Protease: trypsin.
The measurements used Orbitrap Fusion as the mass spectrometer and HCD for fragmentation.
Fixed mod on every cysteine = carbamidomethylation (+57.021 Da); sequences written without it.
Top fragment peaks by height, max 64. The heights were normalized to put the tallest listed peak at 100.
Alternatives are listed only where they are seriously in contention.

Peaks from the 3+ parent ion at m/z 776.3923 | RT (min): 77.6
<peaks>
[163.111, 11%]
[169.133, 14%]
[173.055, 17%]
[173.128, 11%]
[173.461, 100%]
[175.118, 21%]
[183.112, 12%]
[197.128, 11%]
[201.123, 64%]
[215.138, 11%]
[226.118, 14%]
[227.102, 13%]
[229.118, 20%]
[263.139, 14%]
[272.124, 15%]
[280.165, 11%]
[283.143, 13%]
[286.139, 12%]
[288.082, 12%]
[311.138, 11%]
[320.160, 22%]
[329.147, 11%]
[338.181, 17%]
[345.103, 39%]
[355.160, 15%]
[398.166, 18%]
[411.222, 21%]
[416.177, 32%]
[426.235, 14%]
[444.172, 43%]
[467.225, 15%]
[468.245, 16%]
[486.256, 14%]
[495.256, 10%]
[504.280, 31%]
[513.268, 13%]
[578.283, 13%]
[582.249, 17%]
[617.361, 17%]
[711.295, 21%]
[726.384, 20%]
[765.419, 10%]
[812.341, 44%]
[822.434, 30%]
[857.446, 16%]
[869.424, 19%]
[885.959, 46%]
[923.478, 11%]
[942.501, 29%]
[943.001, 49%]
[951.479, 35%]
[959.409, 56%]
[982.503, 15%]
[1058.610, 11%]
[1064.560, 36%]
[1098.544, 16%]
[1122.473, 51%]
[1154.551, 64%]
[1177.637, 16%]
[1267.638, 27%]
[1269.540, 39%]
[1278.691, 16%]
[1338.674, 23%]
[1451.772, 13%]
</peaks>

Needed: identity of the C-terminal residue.
Arginine, written R.

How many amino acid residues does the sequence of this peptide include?
Peptide length = 23 residues.

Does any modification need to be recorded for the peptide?
Yes, the peptide has deamidation on N1.

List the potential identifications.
{"N(deam)GDGVIGYVLAIGDIGHNDSIAR": "highly likely, 95%"}

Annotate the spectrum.
173.055 b2
175.118 y1
272.124 internal-DGV
286.139 internal-IGD
288.082 b3
320.160 internal-GYV
329.147 internal-GDGV
345.103 b4
416.177 a5
444.172 b5
726.384 y14++
857.446 y16++
869.424 y8
885.959 y17++
942.501 y18++
943.001 y18++ isotope
982.503 y9
1154.551 y11
1267.638 y12
1338.674 y13
1451.772 y14

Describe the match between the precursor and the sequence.
The m/z should be 776.3924 in theory, so the error is -0.1 ppm.

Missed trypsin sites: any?
None.